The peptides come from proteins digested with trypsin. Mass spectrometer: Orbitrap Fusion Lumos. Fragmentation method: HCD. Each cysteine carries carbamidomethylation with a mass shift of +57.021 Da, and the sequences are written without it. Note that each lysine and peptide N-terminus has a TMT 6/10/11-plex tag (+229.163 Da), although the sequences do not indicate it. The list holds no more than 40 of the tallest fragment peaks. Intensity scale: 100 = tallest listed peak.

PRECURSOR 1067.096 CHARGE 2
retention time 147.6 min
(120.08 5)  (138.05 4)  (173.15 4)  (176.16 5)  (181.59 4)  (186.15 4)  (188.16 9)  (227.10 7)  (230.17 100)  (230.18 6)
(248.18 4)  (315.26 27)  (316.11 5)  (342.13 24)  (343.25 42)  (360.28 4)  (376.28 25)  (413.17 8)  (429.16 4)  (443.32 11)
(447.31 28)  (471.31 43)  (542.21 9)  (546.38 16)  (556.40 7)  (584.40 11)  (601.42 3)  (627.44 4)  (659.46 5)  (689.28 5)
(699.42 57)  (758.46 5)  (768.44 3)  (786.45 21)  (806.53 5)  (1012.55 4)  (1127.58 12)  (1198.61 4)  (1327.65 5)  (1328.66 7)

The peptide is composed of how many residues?
The peptide has 15 residues.

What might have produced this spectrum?
* LQLDSPEDAEFIVAK	99%

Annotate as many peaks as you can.
120.08: imm F, 227.10: internal PE, 230.17: cleaved tag, 315.26: a1, 316.11: internal EDA, 342.13: internal PED, 343.25: b1, 376.28: y1, 413.17: internal PEDA, 429.16: internal DSPE, 443.32: a2, 447.31: y2, 471.31: b2, 542.21: internal PEDAE, 546.38: y3, 556.40: a3, 584.40: b3, 659.46: y4, 689.28: internal PEDAEF, 699.42: b4, 758.46: a5, 768.44: b5-H2O, 786.45: b5, 806.53: y5, 1012.55: b7, 1127.58: b8, 1198.61: b9, 1327.65: b10, 1328.66: b10 M+1

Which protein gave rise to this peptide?
26S proteasome non-ATPase regulatory subunit 3 (PSMD3, A0A0B8RSC7), residues 426 to 440.

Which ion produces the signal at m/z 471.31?
The annotation at m/z 471.31 is b2, which stands for the first 2 residues (LQ), charge 1+.